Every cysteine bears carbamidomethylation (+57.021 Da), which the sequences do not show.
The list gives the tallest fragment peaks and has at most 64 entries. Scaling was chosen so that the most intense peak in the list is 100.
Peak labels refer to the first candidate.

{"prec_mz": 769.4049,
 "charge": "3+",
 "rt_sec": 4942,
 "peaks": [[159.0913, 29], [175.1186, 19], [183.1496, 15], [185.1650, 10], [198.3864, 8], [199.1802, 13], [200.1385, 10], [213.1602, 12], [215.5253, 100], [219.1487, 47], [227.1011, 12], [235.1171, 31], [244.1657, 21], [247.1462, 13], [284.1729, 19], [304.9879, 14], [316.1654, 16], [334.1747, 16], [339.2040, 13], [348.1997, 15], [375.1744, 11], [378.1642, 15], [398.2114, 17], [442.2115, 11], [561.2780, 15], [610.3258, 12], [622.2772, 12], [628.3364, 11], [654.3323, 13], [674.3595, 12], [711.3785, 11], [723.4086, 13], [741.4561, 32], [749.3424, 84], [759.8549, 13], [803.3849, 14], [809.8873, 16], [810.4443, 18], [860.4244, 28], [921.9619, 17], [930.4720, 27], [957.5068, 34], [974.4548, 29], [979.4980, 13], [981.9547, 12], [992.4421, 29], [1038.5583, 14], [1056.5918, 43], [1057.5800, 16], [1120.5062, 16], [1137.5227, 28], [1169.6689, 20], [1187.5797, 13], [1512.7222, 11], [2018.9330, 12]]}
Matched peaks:
284.1729: y2+
398.2114: y3+
561.2780: y4+
674.3595: y5+
860.4244: y7+
974.4548: y8+
1137.5227: y9+
1512.7222: y12+
930.4720: y15++
247.1462: b2+
334.1747: b3+
957.5068: b8+
1056.5918: b9+
1169.6689: b10+
1120.5062: y9-NH3+
921.9619: y15-NH3++
316.1654: b3-H2O+
1038.5583: b9-H2O+
219.1487: a2+
348.1997: int LPH
Best hit: VFSLPHLYVIYNGEIYNHK (prob. 99%)
Formula: C111H160N26O28
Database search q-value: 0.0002

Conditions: The enzyme used for digestion was trypsin. For these measurements the instrument was Q Exactive HF-X and fragmentation was done by HCD.